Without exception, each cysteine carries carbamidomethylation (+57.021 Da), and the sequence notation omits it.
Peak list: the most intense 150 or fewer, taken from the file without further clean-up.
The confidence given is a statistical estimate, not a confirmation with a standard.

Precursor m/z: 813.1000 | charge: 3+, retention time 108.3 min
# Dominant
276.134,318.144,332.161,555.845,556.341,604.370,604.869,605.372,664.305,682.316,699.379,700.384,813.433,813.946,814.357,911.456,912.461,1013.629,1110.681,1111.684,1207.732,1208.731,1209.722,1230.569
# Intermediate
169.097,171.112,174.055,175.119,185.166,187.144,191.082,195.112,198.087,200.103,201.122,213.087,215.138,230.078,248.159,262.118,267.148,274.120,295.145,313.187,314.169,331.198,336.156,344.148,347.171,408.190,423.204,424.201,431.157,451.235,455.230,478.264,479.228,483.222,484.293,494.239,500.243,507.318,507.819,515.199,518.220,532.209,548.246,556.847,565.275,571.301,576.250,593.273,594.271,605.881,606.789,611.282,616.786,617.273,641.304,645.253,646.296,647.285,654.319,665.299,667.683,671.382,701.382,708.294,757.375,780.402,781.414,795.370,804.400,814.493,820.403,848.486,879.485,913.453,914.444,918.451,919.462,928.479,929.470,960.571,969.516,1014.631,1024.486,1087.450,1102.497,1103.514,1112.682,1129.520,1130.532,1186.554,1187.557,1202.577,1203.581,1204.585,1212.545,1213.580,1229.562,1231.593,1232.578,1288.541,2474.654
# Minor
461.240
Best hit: VREVSQPDW[Dioxidation]TPPPEVTLLLTK - 0.40; or other - 0.60
Matched peaks: y2 at 248.159, y9 at 1013.629, y9 2+ at 507.318, y10 at 1110.681, y10 2+ at 555.845, y11 at 1207.732, y11 2+ at 604.370, b4 at 484.293, b6 at 699.379, b8 at 911.456, b9 at 1129.520, b9 2+ at 565.275, b10 at 1230.569, b10-H2O at 1212.545, b10-H2O 2+ at 606.789, a6 at 671.382, a10 at 1202.577, PDW[Dioxidation] internal at 431.157, PDW[Dioxidation]T internal at 532.209, y9 2+ M+1 at 507.819, y10 2+ M+1 at 556.341, y10 2+ M+2 at 556.847, y11 2+ M+1 at 604.869, y11 2+ M+2 at 605.372, b6 M+1 at 700.384, b6 M+2 at 701.382, b8 M+1 at 912.461, y9 M+1 at 1014.631, y10 M+1 at 1111.684, y10 M+2 at 1112.682, a10 M+1 at 1203.581, a10 M+2 at 1204.585, y11 M+1 at 1208.731

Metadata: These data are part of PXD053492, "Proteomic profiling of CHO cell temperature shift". Material from Cricetulus griseus was analysed. The peptides come from proteins digested with trypsin. Tandem mass spectra were obtained on Orbitrap Eclipse by means of HCD fragmentation.